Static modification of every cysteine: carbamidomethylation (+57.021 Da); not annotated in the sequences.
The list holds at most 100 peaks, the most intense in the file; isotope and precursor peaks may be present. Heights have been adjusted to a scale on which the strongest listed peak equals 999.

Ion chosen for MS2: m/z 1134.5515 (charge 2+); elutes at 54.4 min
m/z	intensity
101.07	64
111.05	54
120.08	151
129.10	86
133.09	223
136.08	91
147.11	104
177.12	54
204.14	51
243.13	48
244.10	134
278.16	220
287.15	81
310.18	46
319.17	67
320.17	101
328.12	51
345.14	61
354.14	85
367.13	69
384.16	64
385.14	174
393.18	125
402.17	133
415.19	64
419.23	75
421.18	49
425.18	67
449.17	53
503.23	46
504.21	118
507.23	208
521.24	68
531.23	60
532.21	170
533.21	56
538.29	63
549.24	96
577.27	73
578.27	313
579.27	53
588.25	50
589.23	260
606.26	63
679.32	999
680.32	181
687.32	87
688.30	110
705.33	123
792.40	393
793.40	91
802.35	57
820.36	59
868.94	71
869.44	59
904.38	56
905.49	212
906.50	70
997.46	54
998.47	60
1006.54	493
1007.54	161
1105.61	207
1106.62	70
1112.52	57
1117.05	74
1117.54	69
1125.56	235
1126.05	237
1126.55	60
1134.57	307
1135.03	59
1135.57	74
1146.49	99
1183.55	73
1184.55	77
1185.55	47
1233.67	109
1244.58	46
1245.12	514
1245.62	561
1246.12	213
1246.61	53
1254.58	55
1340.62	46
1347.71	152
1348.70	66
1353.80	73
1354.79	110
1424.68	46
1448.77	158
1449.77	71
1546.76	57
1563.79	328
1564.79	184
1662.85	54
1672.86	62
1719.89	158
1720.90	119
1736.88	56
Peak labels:
- 147.11: y1
- 278.16: y2
- 393.18: y3
- 507.23: y4
- 578.27: y5
- 679.32: y6
- 792.40: y7
- 905.49: y8
- 1006.54: y9
- 1105.61: y10
- 1233.67: y11
- 1347.71: y12
- 1448.77: y13
- 1563.79: y14
- 1662.85: y15
- 1719.89: y16
- 244.10: b2
- 345.14: b3
- 402.17: b4
- 549.24: b5
- 606.26: b6
- 705.33: b7
- 820.36: b8
- 129.10: y1-18
- 1546.76: y14-17
- 328.12: b3-17
- 384.16: b4-18
- 385.14: b4-17
- 532.21: b5-17
- 588.25: b6-18
- 589.23: b6-17
- 687.32: b7-18
- 688.30: b7-17
- 802.35: b8-18
- 904.38: b9-17
- 1146.49: b11-17
- 1244.58: b12-18
- 101.07: a1
- 521.24: a5
- 1125.56: precursor-18^2
- 421.18: int(DTGF)
- 120.08: imm F
- 533.21: b5-17 iso1
- 579.27: y5 iso1
- 680.32: y6 iso1
- 793.40: y7 iso1
- 906.50: y8 iso1
- 1007.54: y9 iso1
- 1106.62: y10 iso1
- 1126.05: precursor-18^2 iso1
- 1126.55: precursor-18^2 iso2
- 1348.70: y12 iso1
- 1449.77: y13 iso1
- 1564.79: y14 iso1
- 1720.90: y16 iso1
Peptide call: QDTGFGVDTNQVTLITANDMK
Probability correct: 0.90
Lower-ranked matches: none found
PTMs: none; Theoretical neutral mass: 2267.0740 Da; Intensity explained: 65%; Protein match: Coenzyme A biosynthesis bifunctional protein CoaBC (coaBC, A0A2X0R907); Organism: Brochothrix thermosphacta; Order not shown by the fragments: Q1-D2

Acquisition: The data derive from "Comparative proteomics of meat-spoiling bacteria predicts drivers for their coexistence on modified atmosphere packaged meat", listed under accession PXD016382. Experimental condition: material: bacterial cells; medium: meat simulation medium; time: exponential growth phase. Enzyme: trypsin. The peptide ions were fragmented by HCD; the mass spectrometer was Q Exactive HF-X.